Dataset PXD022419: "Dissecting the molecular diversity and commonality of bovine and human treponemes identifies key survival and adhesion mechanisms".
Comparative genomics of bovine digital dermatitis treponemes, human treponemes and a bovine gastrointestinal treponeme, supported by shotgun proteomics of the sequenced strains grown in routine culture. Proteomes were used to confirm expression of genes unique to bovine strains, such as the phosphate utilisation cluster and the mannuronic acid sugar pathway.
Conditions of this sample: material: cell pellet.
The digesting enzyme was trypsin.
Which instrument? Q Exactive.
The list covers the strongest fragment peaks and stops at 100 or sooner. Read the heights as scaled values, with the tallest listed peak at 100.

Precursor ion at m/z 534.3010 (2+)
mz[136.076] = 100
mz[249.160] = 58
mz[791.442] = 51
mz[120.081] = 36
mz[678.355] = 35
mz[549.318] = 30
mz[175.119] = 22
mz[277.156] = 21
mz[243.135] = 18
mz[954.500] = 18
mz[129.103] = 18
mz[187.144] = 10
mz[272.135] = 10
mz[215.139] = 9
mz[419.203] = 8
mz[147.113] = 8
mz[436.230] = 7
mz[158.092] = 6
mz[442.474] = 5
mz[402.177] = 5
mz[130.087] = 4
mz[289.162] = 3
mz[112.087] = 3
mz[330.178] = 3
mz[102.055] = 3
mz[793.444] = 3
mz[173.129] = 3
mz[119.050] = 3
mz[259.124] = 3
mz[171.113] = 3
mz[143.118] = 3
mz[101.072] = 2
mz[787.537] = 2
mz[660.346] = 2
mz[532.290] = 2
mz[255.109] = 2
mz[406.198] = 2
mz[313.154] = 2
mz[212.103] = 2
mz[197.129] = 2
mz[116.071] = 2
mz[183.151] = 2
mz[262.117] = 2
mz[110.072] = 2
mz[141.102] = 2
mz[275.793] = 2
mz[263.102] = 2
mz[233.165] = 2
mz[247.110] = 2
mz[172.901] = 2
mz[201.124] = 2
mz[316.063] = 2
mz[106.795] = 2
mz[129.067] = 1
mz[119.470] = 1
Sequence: IYLEIFNR, 99%
Modified residues: none; Formula: C51H78N12O13; Calculated mass: 1066.5811 Da; Matched intensity: 81%; Bonds covered: 7 of 7; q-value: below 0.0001; From protein: Putative xanthine dehydrogenase accessory factor (FUT82_13425, A0A0B7GRS8); Neutral mass: 1066.587 Da; Residues whose order the peaks leave open: none
Peak annotations: 102.055 = E immonium; 112.087 = R-NH3 immonium; 120.081 = F immonium; 136.076 = Y immonium; 158.092 = y1-NH3; 175.119 = y1; 215.139 = int LE-CO; 243.135 = int LE; 249.160 = a2; 262.117 = int FN; 272.135 = y2-NH3; 277.156 = b2; 289.162 = y2; 406.198 = int YLE; 419.203 = y3-NH3; 436.230 = y3; 532.290 = y4-NH3; 549.318 = y4; 660.346 = y5-H2O; 678.355 = y5; 791.442 = y6; 954.500 = y7